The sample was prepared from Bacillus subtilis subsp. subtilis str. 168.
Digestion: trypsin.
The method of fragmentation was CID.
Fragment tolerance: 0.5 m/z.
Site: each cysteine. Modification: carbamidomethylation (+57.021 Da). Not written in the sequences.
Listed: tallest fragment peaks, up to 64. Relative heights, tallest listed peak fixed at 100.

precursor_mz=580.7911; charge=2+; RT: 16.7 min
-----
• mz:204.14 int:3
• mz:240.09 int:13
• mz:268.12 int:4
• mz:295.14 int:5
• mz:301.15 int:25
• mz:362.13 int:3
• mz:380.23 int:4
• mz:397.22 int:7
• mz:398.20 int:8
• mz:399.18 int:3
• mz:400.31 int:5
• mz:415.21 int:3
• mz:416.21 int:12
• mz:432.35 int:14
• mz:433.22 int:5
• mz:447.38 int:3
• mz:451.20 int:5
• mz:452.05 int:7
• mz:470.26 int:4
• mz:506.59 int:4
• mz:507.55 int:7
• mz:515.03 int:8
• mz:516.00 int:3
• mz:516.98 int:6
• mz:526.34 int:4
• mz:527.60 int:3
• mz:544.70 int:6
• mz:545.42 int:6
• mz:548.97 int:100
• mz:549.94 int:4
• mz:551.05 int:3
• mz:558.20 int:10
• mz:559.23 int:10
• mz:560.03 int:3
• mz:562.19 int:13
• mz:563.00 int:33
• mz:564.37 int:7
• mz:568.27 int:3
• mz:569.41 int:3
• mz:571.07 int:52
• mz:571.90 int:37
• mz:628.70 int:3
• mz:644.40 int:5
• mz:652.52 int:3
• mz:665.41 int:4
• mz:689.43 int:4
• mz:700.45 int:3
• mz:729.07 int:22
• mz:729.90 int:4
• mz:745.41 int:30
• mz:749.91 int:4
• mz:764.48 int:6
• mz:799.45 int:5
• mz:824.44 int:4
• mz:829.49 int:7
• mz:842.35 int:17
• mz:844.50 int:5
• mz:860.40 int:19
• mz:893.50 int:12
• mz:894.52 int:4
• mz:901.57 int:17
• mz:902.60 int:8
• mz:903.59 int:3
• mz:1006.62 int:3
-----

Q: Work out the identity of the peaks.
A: 204.14: y2 | 301.15: y3 | 400.31: y4 | 644.40: y6 | 745.41: y7 | 844.50: y8 | 416.21: b5 | 860.40: b9 | 398.20: b5-H2O | 842.35: b9-H2O

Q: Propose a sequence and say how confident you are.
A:
- AGSTVTEDVPGK [0.99]

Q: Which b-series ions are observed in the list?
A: b5 and b9.

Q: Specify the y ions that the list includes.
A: y2, y3, y4, y6, y7 and y8.